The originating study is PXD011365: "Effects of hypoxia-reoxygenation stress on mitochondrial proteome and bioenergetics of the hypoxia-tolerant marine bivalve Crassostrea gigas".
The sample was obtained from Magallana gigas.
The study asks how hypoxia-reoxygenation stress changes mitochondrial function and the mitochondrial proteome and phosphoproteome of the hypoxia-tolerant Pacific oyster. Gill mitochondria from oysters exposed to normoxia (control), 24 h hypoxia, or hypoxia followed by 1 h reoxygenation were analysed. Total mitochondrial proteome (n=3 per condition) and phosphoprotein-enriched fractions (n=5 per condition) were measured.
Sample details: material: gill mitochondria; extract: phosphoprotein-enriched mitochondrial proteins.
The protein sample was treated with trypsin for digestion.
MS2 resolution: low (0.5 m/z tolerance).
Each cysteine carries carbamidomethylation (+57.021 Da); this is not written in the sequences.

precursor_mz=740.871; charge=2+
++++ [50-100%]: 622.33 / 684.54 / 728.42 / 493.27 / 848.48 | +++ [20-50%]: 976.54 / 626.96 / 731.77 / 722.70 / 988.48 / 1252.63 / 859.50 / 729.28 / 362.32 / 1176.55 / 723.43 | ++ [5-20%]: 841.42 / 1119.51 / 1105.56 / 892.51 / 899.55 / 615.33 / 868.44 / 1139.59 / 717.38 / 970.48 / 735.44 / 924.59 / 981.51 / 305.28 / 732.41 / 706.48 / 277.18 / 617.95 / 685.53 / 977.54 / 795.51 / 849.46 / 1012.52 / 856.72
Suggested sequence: EVFEQLLEMGSAK
ID confidence: 99%
Share of listed intensity explained: 69% | Backbone bonds with an ion: 9 of 12 | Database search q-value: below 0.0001 | Neutral mass: 1479.727 Da | Residues whose order the peaks leave open: E1-V2, S11-K13
Fragment annotation:
| m/z | ion |
|---|---|
| 305.28 | y3 |
| 362.32 | y4 |
| 493.27 | y5 |
| 615.33 | b5-18 |
| 617.95 | y11-18(2+) |
| 622.33 | y6 |
| 626.96 | y11(2+) |
| 717.38 | y7-18 |
| 728.42 | b6-18 |
| 729.28 | b6-18+i |
| 731.77 | parent-18(2+) |
| 735.44 | y7 |
| 841.42 | b7-18 |
| 848.48 | y8 |
| 849.46 | y8+i |
| 859.50 | b7 |
| 970.48 | b8-18 |
| 976.54 | y9 |
| 977.54 | y9+i |
| 988.48 | b8 |
| 1105.56 | y10 |
| 1119.51 | b9 |
| 1176.55 | b10 |
| 1252.63 | y11 |